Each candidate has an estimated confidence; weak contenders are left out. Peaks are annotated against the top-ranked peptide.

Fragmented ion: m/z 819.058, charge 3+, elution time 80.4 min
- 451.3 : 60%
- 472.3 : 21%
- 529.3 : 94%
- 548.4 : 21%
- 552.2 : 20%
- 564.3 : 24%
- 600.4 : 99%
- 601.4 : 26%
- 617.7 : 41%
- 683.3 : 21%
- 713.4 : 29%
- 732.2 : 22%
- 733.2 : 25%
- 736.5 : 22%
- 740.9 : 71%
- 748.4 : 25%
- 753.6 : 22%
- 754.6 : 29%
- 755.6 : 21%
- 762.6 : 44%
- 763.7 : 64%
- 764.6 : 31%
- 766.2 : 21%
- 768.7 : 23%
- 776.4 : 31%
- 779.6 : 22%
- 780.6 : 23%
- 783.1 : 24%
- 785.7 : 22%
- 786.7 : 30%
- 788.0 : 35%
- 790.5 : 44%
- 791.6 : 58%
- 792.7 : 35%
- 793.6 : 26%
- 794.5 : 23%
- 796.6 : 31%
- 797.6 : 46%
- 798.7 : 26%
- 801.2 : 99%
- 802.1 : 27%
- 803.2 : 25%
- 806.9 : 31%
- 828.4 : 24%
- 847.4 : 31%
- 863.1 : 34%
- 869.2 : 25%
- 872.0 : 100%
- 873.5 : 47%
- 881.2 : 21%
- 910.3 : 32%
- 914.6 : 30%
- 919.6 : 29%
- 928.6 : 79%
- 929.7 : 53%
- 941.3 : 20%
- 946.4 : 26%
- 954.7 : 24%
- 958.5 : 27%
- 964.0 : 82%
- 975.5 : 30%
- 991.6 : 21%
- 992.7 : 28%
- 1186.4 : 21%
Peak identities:
- y4, 472.3
- y5, 529.3
- y6, 600.4
- y7, 713.4
- y8, 828.4
- y9, 975.5
- b8²⁺, 617.7
- b9²⁺, 683.3
- b10²⁺, 740.9
- b12²⁺, 872.0
- b13²⁺, 928.6
- b14²⁺, 964.0
- b15²⁺, 992.7
- b13-H2O²⁺, 919.6
- y6 13C, 601.4
Sequence: [TMTpro]-EHINLGC[Trioxidation]DMDFDIAGPSIR - 0.75

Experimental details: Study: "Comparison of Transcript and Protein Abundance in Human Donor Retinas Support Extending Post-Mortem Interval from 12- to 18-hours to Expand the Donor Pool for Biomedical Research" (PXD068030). This sample is of Homo sapiens origin. The proteins were cleaved with trypsin. The measurements used Orbitrap Eclipse as the mass spectrometer and CID for fragmentation. Low-resolution MS/MS; allow 0.5 m/z on fragment masses.